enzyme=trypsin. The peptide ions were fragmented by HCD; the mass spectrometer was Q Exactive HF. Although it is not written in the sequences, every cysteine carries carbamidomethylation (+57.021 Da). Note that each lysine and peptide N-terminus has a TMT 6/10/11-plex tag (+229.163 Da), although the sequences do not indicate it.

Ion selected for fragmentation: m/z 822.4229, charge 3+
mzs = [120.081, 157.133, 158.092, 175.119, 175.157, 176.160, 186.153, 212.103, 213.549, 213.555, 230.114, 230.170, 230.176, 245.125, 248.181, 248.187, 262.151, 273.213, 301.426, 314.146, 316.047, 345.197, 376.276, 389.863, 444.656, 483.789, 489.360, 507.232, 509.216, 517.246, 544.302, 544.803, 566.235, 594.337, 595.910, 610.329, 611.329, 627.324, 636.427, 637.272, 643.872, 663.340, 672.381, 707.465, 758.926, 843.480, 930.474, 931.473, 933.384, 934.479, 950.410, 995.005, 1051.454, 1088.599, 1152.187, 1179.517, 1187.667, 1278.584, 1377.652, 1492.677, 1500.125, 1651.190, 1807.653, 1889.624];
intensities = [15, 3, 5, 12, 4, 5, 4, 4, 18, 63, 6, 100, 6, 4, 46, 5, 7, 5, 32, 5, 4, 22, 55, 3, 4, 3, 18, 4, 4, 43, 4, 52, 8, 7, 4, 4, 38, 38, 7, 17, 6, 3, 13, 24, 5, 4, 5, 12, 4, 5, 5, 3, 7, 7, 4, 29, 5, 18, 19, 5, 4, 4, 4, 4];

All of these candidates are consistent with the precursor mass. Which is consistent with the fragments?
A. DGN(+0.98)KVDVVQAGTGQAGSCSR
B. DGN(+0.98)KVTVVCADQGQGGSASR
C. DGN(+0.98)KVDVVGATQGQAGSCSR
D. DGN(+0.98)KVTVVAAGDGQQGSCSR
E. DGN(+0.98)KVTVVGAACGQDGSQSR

The answer is C. Number of matched b and y ions: 17 for A, 6 for B, 19 for C, 7 for D and 6 for E.

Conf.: almost certain
Assignments: 230.170 -> tag ion; 544.803 -> b_6++; 517.246 -> b_3; 1179.517 -> y_12; 345.197 -> b_1; 1377.652 -> y_14; 1278.584 -> y_13; 637.272 -> y_6; 672.381 -> b_9++; 175.119 -> y_1; 566.235 -> y_5; 262.151 -> y_2; 1088.599 -> b_6; 1051.454 -> y_10; 594.337 -> b_7++; 230.114 -> int. GAT; 643.872 -> b_8++; 1492.677 -> y_15; 158.092 -> y_1-NH3; 314.146 -> int. QGQ; 1187.667 -> b_7; 950.410 -> y_9; 933.384 -> y_9-NH3; 212.103 -> int. GAT-H2O; 245.125 -> y_2-NH3; 509.216 -> y_4